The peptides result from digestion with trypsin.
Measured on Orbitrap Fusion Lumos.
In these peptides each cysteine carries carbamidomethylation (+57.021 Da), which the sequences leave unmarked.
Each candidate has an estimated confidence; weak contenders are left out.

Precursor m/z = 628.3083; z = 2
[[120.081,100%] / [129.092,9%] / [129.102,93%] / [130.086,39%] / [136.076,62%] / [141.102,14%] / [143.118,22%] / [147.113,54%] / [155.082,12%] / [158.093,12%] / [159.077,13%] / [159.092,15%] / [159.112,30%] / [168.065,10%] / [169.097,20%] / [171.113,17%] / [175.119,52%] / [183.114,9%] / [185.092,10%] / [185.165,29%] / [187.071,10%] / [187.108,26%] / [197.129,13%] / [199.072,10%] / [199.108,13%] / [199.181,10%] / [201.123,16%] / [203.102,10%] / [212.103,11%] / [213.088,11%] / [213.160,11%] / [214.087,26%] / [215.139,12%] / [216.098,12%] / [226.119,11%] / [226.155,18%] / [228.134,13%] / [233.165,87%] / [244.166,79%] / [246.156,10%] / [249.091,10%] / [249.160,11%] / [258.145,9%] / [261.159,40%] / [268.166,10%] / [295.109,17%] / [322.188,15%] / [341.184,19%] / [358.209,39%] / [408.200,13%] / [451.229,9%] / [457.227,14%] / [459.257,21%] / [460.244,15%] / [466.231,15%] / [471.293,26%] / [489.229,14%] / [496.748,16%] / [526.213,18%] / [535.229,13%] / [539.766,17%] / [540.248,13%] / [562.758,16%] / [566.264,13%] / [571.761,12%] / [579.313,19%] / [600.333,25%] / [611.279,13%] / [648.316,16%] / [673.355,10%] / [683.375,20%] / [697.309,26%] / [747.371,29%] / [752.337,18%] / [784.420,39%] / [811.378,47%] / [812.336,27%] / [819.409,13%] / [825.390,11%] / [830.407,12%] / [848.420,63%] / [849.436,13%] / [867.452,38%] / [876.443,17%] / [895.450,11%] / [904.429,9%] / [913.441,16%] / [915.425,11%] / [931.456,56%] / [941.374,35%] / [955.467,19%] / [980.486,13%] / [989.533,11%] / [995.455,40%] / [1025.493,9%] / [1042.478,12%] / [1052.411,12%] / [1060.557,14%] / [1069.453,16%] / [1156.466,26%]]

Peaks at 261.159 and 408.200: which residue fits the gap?
A difference of 147.041 is observed; it matches methionine (M) with oxidation, residue mass 147.035.

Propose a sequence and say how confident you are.
LFM[Oxidation]TM[Oxidation]EINPK
Reliability: 99%

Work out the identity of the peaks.
immonium F 120.081
y1-H2O+ 129.102
a2+ 233.165
y2+ 244.166
y7+ 848.420
y8-CH4SO+ 931.456
y1+ 147.113
b2+ 261.159
y8+ 995.455
y7-CH4SO+ 784.420
y3+ 358.209
y1-NH3+ 130.086
y6+ 747.371
y4+ 471.293
y5+ 600.333
y6-CH4SO+ 683.375
y3-NH3+ 341.184
y2-H2O+ 226.155
y9-CH4SO++ 539.766
y9-H2O++ 562.758
y8-H2O++ 489.229
b3+ 408.200
y9++ 571.761
y7-H2O+ 830.407

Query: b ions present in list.
b2 and b3.

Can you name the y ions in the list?
y1, y2, y3, y4, y5, y6, y7, y8 and y9.

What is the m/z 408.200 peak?
The ion at m/z 408.200 is b3+, corresponding to the first 3 residues (LFM), charge 1+.

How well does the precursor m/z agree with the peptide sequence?
The error is +2.6 ppm relative to the theoretical m/z of 628.3067.